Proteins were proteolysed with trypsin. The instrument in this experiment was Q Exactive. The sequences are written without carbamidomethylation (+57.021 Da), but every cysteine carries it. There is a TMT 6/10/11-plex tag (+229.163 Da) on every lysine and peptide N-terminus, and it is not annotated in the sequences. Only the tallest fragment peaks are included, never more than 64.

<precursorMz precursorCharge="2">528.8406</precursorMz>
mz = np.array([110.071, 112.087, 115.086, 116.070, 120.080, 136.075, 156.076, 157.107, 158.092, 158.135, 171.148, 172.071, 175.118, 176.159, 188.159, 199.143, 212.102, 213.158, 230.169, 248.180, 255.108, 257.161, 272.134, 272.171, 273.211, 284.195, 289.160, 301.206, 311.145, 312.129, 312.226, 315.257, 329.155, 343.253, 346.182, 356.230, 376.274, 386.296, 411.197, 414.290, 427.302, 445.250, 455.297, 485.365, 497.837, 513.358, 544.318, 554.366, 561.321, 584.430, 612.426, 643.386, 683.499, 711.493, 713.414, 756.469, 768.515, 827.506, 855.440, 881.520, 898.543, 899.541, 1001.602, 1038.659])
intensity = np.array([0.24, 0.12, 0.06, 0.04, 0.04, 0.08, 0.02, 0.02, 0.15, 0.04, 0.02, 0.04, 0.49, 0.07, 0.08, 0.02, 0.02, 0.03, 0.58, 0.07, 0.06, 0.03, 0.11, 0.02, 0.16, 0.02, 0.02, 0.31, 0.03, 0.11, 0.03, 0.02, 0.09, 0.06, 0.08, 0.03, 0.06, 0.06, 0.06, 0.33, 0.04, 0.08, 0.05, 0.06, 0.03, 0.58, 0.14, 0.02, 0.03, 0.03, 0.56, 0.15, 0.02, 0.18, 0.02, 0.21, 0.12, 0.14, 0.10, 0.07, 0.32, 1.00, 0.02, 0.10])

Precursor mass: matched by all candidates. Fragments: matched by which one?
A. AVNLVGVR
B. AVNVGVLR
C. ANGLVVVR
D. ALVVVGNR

Answer: D

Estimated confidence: 0.99
Annotation: tag ion 230.169; b3 513.358; b4 612.426; y1 175.118; b2 414.290; b1 301.206; y7 756.469; b5 711.493; a1 273.211; y6 643.386; y1-NH3 158.092; y5 544.318; b6 768.515; immonium R-NH3 112.087; y2-NH3 272.134; y3-NH3 329.155; y4 445.250; y3 346.182; a2 386.296; a3 485.365; internal-GN 172.071; a4 584.430; internal-LVV 312.226; internal-LV 213.158; internal-VV-CO 171.148; internal-VV 199.143; y2 289.160; a5 683.499; y1-H2O 157.107